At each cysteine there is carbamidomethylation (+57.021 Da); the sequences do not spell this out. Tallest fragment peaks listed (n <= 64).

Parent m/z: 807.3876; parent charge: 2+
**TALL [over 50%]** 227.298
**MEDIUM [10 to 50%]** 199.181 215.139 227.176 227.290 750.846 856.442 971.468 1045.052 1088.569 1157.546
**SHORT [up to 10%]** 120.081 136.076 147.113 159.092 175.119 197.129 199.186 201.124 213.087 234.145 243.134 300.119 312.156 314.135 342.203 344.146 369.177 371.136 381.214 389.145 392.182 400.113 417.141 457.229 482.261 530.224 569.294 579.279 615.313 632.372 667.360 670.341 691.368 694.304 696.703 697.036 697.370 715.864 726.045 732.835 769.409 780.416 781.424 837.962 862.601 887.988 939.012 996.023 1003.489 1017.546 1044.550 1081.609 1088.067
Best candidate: LLDN(deam)WDSVTSTFSK (confidence 99%)
PTMs: deamidation on N4 | Formula: C72H108N16O26 | Monoisotopic mass: 1612.7621 Da | Precursor mass error: -0.9 ppm | Bond coverage: 13 of 13 | Taxon: Homo sapiens | Neutral mass: 1612.761 Da | Residues whose order the peaks leave open: none
Ion assignments: 120.08: Imm-F | 147.11: y1 | 159.09: Imm-W | 199.18: a2 | 227.18: b2 | 234.15: y2 | 342.20: b3 | 344.15: int(LDN(deam)) | 371.14: int(WDS-H2O) | 381.21: y3 | 389.15: int(WDS) | 417.14: int(DN(deam)W) | 457.23: b4 | 482.26: y4 | 530.22: int(LDN(deam)W) | 569.29: y5 | 579.28: y10^2+ | 670.34: y6 | 694.30: y12^2+ | 750.85: y13^2+ | 769.41: y7 | 856.44: y8 | 971.47: y9 | 1157.55: y10

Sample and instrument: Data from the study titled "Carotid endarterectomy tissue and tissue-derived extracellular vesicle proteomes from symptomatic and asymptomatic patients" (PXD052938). Species of origin: Homo sapiens. Carotid endarterectomy specimens from symptomatic and asymptomatic patients were dissected into the maximally diseased plaque zone and adjacent marginal zones. Extracellular vesicles were isolated from each region and profiled by label-free proteomics alongside a subset of intact tissues. The aim is to see how the plaque vesicle proteome differs by symptom status and tissue region. Protease used: trypsin. Instrument: Orbitrap Exploris 480, HCD.